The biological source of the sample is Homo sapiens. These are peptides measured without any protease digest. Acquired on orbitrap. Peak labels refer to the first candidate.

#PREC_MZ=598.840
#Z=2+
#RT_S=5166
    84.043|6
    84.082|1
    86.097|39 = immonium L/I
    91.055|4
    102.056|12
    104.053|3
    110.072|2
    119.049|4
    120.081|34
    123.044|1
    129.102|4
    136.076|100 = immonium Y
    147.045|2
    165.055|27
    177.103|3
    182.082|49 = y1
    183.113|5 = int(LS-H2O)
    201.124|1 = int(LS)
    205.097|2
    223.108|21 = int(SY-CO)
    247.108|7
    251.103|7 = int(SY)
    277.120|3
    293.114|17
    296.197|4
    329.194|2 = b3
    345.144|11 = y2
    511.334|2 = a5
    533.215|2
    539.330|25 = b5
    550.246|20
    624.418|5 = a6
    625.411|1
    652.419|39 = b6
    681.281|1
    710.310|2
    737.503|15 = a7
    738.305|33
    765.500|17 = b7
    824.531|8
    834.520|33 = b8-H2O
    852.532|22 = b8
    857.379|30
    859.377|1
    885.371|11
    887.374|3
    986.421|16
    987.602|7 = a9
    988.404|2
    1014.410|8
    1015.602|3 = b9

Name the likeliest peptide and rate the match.
RTAPLLLSYY - 99%

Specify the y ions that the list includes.
y1 and y2.

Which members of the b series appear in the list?
b3, b5, b6, b7, b8 and b9.